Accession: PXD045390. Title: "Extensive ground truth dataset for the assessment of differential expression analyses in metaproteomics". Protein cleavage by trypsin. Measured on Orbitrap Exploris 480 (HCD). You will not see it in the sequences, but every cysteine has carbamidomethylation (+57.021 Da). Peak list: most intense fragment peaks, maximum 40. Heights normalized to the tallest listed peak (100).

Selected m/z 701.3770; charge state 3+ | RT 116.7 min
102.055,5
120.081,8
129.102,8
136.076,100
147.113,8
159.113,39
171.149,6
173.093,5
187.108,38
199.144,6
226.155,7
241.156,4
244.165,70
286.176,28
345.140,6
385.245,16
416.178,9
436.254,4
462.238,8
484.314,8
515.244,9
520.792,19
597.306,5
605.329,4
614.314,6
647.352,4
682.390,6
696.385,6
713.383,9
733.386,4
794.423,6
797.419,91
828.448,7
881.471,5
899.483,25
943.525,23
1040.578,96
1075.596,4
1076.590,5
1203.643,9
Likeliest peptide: SVVVVTENAYPPLQFVDPK (prob. 99%)
Explained intensity: 78%
Cleavages seen: 12 of 18
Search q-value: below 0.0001
Residues the ladder does not order: S1-V2, T6-N8, P12-L13, F15-D17
Annotation:
102.055: imm E
120.081: imm F
129.102: y1-H2O
136.076: imm Y
147.113: y1
159.113: a2
171.149: internal VV-CO
187.108: b2
199.144: internal VV
226.155: y2-H2O
244.165: y2
286.176: b3
345.140: internal TEN
385.245: b4
416.178: internal TENA
436.254: internal PPLQ
484.314: b5
520.792: y9++
605.329: y5
682.390: internal PPLQFV
733.386: y6
828.448: b8
881.471: b9-H2O
899.483: b9
943.525: y8
1040.578: y9
1203.643: y10